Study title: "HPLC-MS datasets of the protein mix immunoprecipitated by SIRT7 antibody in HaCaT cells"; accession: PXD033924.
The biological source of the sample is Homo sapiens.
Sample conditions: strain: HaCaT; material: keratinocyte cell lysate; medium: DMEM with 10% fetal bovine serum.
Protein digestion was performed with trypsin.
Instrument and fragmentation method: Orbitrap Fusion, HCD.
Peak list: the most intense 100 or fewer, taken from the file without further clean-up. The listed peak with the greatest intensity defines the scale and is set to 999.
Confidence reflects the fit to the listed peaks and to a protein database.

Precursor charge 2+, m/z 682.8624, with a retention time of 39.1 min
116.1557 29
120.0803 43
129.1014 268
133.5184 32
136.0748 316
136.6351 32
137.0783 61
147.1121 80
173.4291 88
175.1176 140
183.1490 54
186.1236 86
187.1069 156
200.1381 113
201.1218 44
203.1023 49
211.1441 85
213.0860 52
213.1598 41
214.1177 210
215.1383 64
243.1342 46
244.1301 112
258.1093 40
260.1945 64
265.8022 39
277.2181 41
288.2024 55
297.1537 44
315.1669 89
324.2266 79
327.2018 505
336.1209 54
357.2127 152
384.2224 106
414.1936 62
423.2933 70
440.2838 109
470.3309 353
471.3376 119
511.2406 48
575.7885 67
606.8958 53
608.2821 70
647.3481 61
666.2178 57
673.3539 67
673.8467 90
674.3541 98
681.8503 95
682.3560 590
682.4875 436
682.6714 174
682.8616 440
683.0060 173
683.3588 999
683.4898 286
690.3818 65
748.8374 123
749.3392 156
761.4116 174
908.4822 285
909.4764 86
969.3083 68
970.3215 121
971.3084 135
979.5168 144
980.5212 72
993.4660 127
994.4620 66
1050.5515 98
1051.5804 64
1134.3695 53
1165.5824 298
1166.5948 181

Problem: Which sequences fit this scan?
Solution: AKDAAFATLVSDR - 99%

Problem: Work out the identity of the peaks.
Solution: 175.12 y1+, 690.38 y6+, 761.41 y7+, 908.48 y8+, 979.52 y9+, 1050.55 y10+, 1165.58 y11+, 647.35 y12++, 200.14 b2+, 315.17 b3+, 673.35 y6-NH3+, 297.15 b3-H2O+, 673.85 parent-H2O++, 674.35 parent-NH3++, 682.86 parent++, 258.11 internal DAA, 120.08 imm. F, 980.52 y9+ iso1, 1166.59 y11+ iso1

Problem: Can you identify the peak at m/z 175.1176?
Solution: The ion y1+ accounts for m/z 175.1176: the last residue (R), charge 1+.

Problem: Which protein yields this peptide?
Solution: Nuclear pore complex protein Nup85 (NUP85, Q9BW27), residues 493 to 505.

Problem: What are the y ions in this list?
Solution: y1, y6, y7, y8, y9, y10, y11 and y12.

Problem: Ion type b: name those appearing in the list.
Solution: b2 and b3.